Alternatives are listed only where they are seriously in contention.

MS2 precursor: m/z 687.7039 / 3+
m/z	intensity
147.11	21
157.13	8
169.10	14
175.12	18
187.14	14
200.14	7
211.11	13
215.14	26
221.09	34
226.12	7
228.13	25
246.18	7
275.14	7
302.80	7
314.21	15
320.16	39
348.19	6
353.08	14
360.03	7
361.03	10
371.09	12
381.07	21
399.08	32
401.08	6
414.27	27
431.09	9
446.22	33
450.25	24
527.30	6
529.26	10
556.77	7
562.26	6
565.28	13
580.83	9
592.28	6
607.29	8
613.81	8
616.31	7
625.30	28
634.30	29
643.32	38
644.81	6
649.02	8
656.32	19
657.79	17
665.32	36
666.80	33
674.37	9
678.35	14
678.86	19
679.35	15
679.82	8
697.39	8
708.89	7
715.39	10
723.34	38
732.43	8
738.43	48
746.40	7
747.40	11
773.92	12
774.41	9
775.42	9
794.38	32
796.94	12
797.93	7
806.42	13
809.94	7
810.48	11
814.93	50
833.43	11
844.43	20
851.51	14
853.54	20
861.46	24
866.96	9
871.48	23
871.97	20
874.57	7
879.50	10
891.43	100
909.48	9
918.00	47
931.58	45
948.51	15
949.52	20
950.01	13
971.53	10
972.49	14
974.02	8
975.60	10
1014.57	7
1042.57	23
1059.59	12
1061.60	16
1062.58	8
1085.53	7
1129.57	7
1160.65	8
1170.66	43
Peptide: YGVLPDRGIAKPASADFQR
Match confidence: 99%
Molecular formula: C92H145N27O27; Calculated monoisotopic mass: 2060.0803 Da; Error: +4.6 ppm; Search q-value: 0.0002; Source protein: Immunoglobulin-binding protein 1 (Igbp1, Q61249); Position in protein: 278-296; Order not fixed by the main ion series: P5-D6, R7-I9, S14-A15, F17-Q18
Fragment ions: y1 = 175.12 | b2 = 221.09 | b3 = 320.16 | y8++ = 446.22 | y3 = 450.25 | y4 = 565.28 | y13++ = 708.89 | y6 = 723.34 | y7 = 794.38 | b16-NH3++ = 797.93 | b16++ = 806.42 | y15++ = 814.93 | y16++ = 871.48 | y8 = 891.43 | y18++ = 949.52 | b9 = 971.53 | a10 = 1014.57 | b10 = 1042.57 | b11 = 1170.66

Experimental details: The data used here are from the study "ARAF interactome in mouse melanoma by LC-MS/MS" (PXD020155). The sample under study is from Mus musculus. Proteolysis: trypsin. Instrument: Q Exactive HF-X (fragmentation by HCD).